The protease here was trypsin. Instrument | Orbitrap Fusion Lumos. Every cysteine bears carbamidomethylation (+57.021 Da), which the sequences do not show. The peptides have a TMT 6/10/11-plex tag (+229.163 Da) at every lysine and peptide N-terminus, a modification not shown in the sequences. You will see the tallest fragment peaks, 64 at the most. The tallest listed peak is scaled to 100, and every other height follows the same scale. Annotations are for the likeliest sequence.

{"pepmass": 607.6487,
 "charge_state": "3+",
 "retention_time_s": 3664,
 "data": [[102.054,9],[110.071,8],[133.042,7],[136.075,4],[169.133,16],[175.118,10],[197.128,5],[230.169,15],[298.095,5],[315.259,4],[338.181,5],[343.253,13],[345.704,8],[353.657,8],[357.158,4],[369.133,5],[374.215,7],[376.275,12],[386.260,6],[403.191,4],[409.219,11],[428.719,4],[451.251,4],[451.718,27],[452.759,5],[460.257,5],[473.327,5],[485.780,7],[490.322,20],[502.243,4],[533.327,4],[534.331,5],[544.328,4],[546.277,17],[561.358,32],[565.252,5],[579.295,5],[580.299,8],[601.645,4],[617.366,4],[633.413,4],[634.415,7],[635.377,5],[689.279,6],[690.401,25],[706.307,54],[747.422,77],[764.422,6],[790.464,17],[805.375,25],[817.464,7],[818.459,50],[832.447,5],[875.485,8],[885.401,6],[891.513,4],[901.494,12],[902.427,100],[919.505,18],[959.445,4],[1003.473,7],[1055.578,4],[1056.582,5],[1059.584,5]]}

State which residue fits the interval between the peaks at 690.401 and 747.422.
A gap of 57.021 fits glycine (G), residue mass 57.021.

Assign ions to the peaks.
- y_7+, 902.427
- b_5+, 747.422
- y_5+, 706.307
- b_6+, 818.459
- b_3+, 561.358
- y_7++, 451.718
- y_6+, 805.375
- b_4+, 690.401
- b_2+, 490.322
- b_7+, 919.505
- a_6+, 790.464
- y_4+, 546.277
- internal-PV-CO, 169.133
- tag ion, 230.169
- b_1+, 343.253
- b_7-H2O+, 901.494
- y_3+, 409.219
- y_1+, 175.118
- immonium E, 102.054
- y_5++, 353.657
- immonium H, 110.071
- y_8+, 1003.473
- immonium C(cam), 133.042
- y_5-NH3+, 689.279
- y_7-NH3+, 885.401
- internal-CH, 298.095
- y_2+, 338.181
- internal-PVCHA, 565.252
- internal-CHA, 369.133
- internal-PV, 197.128
- immonium Y, 136.075
- a_7+, 891.513
- a_1+, 315.259
- internal-PVC, 357.158
- y_8++, 502.243
- precursor-H2O+++, 601.645
- y_6++, 403.191

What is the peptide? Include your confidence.
LFAEGATPVCHAYR
Match probability: 0.99